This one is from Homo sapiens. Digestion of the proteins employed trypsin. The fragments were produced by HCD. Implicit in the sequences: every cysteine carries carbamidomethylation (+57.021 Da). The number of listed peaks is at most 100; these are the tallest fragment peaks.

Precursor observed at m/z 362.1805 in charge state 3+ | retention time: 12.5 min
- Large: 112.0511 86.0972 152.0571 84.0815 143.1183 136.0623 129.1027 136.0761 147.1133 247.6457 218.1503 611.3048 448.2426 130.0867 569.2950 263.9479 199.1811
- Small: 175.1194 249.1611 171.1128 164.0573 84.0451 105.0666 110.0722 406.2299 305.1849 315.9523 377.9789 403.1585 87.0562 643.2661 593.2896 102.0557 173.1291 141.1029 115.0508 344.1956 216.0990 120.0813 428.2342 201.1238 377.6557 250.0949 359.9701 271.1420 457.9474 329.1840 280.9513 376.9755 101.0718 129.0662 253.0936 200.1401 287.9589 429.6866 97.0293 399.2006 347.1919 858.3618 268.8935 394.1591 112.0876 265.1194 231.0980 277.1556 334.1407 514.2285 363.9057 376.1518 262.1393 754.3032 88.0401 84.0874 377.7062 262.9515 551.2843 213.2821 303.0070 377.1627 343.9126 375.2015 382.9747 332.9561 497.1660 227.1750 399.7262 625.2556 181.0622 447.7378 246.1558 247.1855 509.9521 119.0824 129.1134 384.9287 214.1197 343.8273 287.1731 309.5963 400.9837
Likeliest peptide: LLSQEDHDK
How sure: 99%
Not ruled out: none
Modifications: none
Calculated mass: 1083.5197 Da
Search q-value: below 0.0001
Protein: Ankyrin repeat domain-containing protein 27 (ANKRD27, Q96NW4)
Residues the ladder does not order: S3-Q4
Annotated peaks: 147.1133 y(1), 262.1393 y(2), 399.2006 y(3), 514.2285 y(4), 643.2661 y(5), 858.3618 y(7), 429.6866 y(7)++, 227.1750 b(2), 129.1027 y(1)-H2O, 130.0867 y(1)-NH3, 625.2556 y(5)-H2O, 754.3032 y(6)-NH3, 377.1627 y(6)-H2O++, 377.6557 y(6)-NH3++, 199.1811 a(2), 329.1840 internal LSQ, 497.1660 internal EDHD, 84.0451 imm E-H2O, 84.0815 imm K-NH3, 86.0972 imm L/I, 88.0401 imm D, 101.0718 imm Q, 102.0557 imm E, 110.0722 imm H